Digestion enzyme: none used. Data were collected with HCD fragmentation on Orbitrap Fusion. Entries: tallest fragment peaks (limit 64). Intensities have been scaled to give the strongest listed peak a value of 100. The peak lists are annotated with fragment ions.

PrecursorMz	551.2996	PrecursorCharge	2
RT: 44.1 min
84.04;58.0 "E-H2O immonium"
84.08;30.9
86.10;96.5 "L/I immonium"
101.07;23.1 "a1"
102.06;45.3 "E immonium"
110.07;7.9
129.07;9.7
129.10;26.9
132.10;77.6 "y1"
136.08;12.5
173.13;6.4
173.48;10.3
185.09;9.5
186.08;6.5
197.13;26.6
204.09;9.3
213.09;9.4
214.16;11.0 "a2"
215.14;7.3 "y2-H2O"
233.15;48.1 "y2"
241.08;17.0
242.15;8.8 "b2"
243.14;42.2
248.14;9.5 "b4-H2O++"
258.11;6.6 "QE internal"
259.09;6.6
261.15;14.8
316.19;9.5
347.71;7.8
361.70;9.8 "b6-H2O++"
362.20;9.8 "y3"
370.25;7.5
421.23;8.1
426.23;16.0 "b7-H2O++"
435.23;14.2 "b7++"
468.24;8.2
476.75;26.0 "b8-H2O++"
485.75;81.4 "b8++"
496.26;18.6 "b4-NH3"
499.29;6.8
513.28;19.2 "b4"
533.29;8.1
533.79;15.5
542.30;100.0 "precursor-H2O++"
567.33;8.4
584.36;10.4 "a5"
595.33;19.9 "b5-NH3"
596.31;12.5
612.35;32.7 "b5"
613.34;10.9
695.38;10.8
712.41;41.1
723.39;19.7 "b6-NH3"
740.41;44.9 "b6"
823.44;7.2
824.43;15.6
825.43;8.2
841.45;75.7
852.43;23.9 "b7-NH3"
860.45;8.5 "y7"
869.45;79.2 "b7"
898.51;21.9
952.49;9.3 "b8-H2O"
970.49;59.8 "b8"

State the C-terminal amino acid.
Leucine or isoleucine, i.e. L/I.

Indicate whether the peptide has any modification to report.
No reportable modification.

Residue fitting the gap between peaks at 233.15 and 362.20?
The match is glutamate (E): gap 129.05, residue mass 129.04.

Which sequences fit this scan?
QIRDVQETL 0.99
Probably mixed in: KIQENVEEL, charge 2, m/z 551.29; its peaks: 261.15: y2; 370.25: b3; 499.29: b4; 712.41: b6; 841.45: b7